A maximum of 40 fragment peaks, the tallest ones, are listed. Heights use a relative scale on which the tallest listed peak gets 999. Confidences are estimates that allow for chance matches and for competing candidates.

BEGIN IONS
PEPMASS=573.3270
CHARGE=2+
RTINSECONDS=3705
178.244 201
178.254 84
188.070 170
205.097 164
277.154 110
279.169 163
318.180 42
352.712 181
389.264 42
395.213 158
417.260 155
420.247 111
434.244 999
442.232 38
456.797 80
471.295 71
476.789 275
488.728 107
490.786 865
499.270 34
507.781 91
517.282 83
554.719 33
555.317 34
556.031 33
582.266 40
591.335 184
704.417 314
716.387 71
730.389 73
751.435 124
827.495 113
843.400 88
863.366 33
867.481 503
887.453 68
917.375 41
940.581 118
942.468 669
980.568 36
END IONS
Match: RTHPVLYLF 99%
Mods: none | Molecular formula: C56H84N14O12 | Precursor mass error: +0.1 ppm | Explained intensity: 55% | Backbone bonds with an ion: 5 of 8 | Neutral mass: 1144.639 Da | Order not shown by the fragments: R1-H3, P4-V5
Fragment ions: y2 = 279.17, y3 = 442.23, y4 = 555.32, y6 = 751.44, b3 = 395.21, b5 = 591.34, b6 = 704.42, b6++ = 352.71, b7 = 867.48, b7++ = 434.24, b8 = 980.57, b8++ = 490.79, int. LY = 277.15

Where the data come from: Material from Homo sapiens was analysed. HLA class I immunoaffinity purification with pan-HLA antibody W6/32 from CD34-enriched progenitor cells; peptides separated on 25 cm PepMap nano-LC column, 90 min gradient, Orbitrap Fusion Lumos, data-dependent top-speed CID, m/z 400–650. Conditions of this sample: material: CD34-enriched hematopoietic progenitor cells from mobilized blood; clinical group: benign (no hematological malignancy); extract: HLA class I peptides (W6/32 immunoaffinity); method: nano-LC-MS/MS, Orbitrap Fusion Lumos, CID, positive. No protease step here; the peptides were measured undigested. Peptide fragmentation: CID.